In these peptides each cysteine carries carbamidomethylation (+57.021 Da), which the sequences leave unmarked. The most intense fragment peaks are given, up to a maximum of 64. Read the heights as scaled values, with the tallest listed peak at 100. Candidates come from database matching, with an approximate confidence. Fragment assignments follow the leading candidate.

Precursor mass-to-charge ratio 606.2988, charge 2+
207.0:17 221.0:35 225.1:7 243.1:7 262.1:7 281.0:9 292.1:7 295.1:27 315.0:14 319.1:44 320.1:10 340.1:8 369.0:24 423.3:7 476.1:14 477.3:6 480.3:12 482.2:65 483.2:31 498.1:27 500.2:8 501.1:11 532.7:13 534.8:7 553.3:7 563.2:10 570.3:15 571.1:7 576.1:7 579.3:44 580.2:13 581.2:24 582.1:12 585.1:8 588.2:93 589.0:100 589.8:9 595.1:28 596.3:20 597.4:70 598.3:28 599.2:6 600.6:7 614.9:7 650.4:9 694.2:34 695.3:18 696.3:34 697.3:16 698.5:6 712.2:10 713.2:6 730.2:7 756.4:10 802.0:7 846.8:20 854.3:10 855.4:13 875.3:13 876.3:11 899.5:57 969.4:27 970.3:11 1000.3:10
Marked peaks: 262.1: y2 | 319.1: y3 | 482.2: y4 | 595.1: y5 | 696.3: y6 | 854.3: y8 | 969.4: y9 | 243.1: b2 | 730.2: b7 | 225.1: b2-H2O | 340.1: b3-H2O | 498.1: b5-H2O | 712.2: b7-H2O | 875.3: b8-H2O | 597.4: prec-H2O++ | 697.3: y6 13C | 970.3: y9 13C
Hits:
  ELDGTTLYGSR	very strong
Modified residues: none
Calculated monoisotopic mass: 1210.5830 Da
Explained intensity: 31%
Bonds covered: 7 of 10
Neutral mass: 1210.583 Da

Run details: Protein digestion was performed with trypsin. Tandem mass spectra were obtained by CID. The fragment scans are low resolution (about ±0.5 m/z).